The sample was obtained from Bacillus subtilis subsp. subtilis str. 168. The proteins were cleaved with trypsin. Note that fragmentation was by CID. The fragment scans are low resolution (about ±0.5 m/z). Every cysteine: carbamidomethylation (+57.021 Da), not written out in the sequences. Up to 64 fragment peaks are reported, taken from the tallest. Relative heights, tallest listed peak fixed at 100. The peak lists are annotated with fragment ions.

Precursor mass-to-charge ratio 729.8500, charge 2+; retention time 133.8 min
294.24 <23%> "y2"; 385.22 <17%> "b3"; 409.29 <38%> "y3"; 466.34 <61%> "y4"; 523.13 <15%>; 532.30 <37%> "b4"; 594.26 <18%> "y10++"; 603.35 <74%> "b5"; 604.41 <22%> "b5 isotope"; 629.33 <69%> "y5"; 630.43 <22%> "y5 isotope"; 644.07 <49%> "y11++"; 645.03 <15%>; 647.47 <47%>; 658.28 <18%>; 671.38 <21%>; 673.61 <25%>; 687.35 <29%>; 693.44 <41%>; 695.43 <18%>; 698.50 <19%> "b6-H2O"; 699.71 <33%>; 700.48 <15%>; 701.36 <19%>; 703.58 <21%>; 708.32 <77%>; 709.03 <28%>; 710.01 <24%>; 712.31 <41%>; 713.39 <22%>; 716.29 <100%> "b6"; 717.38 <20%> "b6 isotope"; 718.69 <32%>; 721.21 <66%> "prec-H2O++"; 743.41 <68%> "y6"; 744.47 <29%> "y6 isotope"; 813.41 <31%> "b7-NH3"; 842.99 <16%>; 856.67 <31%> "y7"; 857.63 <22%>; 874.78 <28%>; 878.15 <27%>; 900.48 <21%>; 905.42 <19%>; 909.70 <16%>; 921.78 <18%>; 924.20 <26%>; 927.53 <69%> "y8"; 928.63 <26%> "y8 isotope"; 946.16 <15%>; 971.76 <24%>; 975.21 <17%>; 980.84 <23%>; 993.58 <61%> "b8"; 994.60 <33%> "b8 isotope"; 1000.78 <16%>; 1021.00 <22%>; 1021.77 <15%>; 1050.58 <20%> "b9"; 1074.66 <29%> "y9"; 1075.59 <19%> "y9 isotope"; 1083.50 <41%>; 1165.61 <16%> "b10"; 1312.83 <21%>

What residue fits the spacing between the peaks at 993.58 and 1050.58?
The gap amounts to 57.00; the matching residue is glycine (G) at residue mass 57.02.

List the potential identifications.
  (+43.01)-EVLM(+15.99)ALNYGDFK (confidence 90%)

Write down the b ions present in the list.
b3, b4, b5, b6, b8, b9 and b10.

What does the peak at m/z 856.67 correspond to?
What appears at m/z 856.67 is y7, namely the last 7 residues (LNYGDFK), charge 1+.

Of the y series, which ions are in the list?
y2, y3, y4, y5, y6, y7, y8, y9, y10 and y11.